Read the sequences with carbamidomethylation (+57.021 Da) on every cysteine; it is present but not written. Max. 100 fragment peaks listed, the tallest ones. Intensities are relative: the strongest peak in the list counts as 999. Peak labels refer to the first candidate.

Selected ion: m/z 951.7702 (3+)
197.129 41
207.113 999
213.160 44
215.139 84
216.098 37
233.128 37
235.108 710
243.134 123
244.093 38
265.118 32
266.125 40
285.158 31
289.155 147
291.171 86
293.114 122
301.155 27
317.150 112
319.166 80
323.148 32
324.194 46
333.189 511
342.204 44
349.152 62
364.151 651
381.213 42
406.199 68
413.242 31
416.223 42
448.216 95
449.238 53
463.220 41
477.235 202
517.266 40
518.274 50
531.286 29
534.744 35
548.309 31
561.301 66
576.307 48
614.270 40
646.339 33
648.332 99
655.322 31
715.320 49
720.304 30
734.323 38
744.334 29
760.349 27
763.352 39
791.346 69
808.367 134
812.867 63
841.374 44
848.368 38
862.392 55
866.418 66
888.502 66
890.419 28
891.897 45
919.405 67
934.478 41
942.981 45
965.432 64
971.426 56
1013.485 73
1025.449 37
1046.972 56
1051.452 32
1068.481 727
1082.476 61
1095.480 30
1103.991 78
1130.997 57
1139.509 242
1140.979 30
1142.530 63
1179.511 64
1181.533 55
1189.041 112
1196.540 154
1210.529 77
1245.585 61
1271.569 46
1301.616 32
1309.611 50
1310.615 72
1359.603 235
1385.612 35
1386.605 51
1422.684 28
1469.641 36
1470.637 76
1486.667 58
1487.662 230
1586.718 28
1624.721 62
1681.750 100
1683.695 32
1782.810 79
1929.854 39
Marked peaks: 207.113 [a2] | 213.160 [LV internal] | 215.139 [EL-CO internal] | 216.098 [y4-NH3++] | 235.108 [b2] | 243.134 [EL internal] | 265.118 [YE-CO internal] | 266.125 [HQ internal] | 285.158 [VAN internal] | 293.114 [YE internal] | 323.148 [GHQ internal] | 324.194 [ELV-H2O internal] | 333.189 [y3] | 342.204 [ELV internal] | 349.152 [ANY internal] | 364.151 [b3] | 406.199 [YEL internal] | 413.242 [ELVA internal] | 448.216 [y4] | 449.238 [a4] | 477.235 [b4] | 534.744 [y9++] | 548.309 [a5] | 561.301 [y5] | 576.307 [b5] | 648.332 [y6] | 744.334 [y12++] | 808.367 [y7] | 812.867 [y13++] | 841.374 [y14++] | 891.897 [y15++] | 965.432 [y16++] | 971.426 [y8] | 1046.972 [y17++] | 1051.452 [y9-NH3] | 1068.481 [y9] | 1095.480 [y18-NH3++] | 1103.991 [y18++] | 1130.997 [y19-NH3++] | 1139.509 [y19++] | 1179.511 [y10-NH3] | 1189.041 [y20++] | 1196.540 [y10] | 1245.585 [y21++] | 1359.603 [y11] | 1469.641 [y12-H2O] | 1470.637 [y12-NH3] | 1487.662 [y12] | 1624.721 [y13] | 1681.750 [y14] | 1929.854 [y16]
Possible identities: {"AYELVANYFTGHQYQPYCSIDGTR": 0.99}
Formula: C128H181N33O40S
Share of listed intensity explained: 74%
Measured neutral mass: 2852.289 Da
Residues the ladder does not order: A1-Y2, G22-R24

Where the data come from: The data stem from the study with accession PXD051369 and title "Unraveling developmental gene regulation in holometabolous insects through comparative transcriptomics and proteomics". The sample was taken from Bombyx mori. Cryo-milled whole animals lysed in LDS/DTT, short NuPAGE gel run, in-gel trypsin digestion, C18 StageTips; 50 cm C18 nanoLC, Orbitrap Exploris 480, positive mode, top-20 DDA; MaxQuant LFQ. Recorded for this sample: material: whole animal; time: egg, freshly laid (white); stage: egg. The proteins were cleaved with trypsin. Peptides were fragmented with HCD and the spectra were recorded on Orbitrap Exploris 480.